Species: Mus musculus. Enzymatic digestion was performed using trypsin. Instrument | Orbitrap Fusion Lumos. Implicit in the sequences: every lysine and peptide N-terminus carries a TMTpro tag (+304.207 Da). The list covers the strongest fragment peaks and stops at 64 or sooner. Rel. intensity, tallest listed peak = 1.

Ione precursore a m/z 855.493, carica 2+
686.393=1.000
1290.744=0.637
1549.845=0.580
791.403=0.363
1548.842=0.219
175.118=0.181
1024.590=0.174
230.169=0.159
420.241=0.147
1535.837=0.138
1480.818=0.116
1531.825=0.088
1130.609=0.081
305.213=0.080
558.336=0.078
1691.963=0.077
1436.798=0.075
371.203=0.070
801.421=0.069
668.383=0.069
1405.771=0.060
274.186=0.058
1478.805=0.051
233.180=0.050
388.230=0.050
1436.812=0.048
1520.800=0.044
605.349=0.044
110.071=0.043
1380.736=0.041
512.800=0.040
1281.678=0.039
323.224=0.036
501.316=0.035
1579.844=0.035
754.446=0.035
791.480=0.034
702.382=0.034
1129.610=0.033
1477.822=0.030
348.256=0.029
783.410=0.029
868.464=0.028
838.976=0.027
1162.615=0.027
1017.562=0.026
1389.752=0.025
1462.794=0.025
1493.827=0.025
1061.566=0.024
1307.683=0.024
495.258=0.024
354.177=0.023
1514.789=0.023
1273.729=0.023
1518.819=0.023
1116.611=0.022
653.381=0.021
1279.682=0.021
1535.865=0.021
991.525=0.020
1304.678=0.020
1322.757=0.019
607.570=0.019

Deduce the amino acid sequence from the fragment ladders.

Taking the precursor at m/z 855.493 with its charge of 2+, we get a neutral mass of 1708.971 Da.

Series: y; read from: C-terminus; start: water plus a proton (19.018):
y1 175.118: +156.100 = R
y2 274.186: +99.068 = V
y3 388.230: +114.044 = N
y4 501.316: +113.086 = L/I
y5 558.336: +57.020 = G
y6 686.393: +128.057 = Q
y7 801.421: +115.028 = D
y9 1290.744: +489.323 = maybe G + K(+304.21); order not shown
Gap from the last y ion to MH+: 419.23 = D with the terminal +304.21

b ions read from the N-terminal end; the starting point is a proton (1.007):
b1 420.241: +419.234 = D with the terminal +304.21
b(n) 1024.590: +604.349 = a gap, left open
b(n) 1322.757: +298.167 = a gap, left open
b(n) 1436.798: +114.041 = N
b(n) 1535.865: +99.067 = V
Step from the final b ion to the whole peptide (MH+ - H2O): 156.10 = R

What the steps support is D<489.323>DQGLNVR; they leave the rest open. L stands for leucine or isoleucine, which have the same mass.

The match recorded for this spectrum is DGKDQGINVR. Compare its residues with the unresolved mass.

The gap of 489.323 is GK[+304.2071], calculated 489.324.
Whole peptide: calculated 1708.972 Da, measured 1708.971.

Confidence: 0.99
Peak annotations: 175.118: y1 | 274.186: y2 | 388.230: y3 | 501.316: y4 | 558.336: y5 | 686.393: y6 | 801.421: y7 | 1290.744: y9 | 420.241: b1 | 1024.590: b4 | 1322.757: b7 | 1436.798: b8 | 1535.865: b9 | 371.203: y3-NH3 | 783.410: y7-H2O | 305.213: intact tag